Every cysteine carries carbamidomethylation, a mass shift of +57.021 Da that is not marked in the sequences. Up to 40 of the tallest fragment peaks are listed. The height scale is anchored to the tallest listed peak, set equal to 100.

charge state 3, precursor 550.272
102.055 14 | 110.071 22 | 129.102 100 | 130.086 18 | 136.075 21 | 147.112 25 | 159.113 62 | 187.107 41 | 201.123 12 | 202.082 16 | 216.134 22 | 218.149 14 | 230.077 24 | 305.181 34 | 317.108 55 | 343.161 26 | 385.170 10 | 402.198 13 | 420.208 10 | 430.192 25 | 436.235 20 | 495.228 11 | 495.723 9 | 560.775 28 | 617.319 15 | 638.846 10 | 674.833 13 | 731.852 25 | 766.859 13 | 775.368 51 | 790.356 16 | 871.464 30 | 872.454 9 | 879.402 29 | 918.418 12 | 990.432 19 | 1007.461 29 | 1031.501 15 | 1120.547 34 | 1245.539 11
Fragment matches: 102.055: immonium E | 159.113: a2 | 187.107: b2 | 201.123: y2-NH3 | 202.082: SN internal | 216.134: SK internal | 218.149: y2 | 230.077: ND internal | 305.181: y3 | 317.108: SND internal | 343.161: NDI internal | 402.198: y4-H2O | 420.208: y4 | 430.192: SNDI internal | 495.228: y9-H2O 2+ | 495.723: y9-NH3 2+ | 560.775: y10 2+ | 617.319: y11 2+ | 674.833: y12 2+ | 731.852: y13 2+ | 766.859: y14-NH3 2+ | 775.368: y14 2+ | 879.402: y8 | 990.432: y9-NH3 | 1007.461: y9 | 1120.547: y10
Plausible peptides:
1. VSNDIIQSKEDDSKA, probability 99%
Theoretical neutral mass: 1647.7952 Da
Matched intensity: 67%
Species: Homo sapiens
Observed mass: 1647.794 Da
Residues whose order the peaks leave open: S8-D11, K14-A15

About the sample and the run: Sample from Homo sapiens. Sample details: material: brain; extract: sarkosyl-insoluble fraction; clinical group: Parkinson's disease; method: label-free LC-MS/MS, Q Exactive Plus. Digestion: trypsin. Frag. method: HCD.